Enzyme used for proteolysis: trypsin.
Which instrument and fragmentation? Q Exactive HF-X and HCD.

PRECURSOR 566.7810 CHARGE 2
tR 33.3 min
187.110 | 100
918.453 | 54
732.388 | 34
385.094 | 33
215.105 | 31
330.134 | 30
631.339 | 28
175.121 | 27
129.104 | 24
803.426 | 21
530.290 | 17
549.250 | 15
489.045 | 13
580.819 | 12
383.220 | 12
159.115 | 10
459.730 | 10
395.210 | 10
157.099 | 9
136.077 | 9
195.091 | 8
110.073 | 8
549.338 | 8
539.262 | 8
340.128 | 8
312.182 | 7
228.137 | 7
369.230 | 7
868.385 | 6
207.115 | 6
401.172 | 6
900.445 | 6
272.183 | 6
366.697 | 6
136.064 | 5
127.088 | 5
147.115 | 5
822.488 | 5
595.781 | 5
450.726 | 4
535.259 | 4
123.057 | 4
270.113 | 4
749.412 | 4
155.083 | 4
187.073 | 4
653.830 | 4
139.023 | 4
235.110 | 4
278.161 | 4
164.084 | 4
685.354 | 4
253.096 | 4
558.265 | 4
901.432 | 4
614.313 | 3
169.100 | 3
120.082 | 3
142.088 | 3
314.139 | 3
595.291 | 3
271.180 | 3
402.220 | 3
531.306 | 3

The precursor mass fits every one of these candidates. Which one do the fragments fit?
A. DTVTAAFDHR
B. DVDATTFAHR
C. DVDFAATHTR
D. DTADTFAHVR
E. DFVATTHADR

Option: B; peptide: DVDATTFAHR. Matched b and y ions by option: 2 for A, 14 for B, 7 for C, 1 for D and 1 for E.

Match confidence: 0.99
Peak assignments: 175.121 y1, 312.182 y2, 383.220 y3, 530.290 y4, 631.339 y5, 732.388 y6, 366.697 y6²⁺, 803.426 y7, 402.220 y7²⁺, 918.453 y8, 459.730 y8²⁺, 215.105 b2, 330.134 b3, 401.172 b4, 614.313 y5-NH3, 900.445 y8-H2O, 901.432 y8-NH3, 450.726 y8-H2O²⁺, 187.110 a2, 558.265 precursor-NH3²⁺, 187.073 DA internal, 110.073 Imm-H, 120.082 Imm-F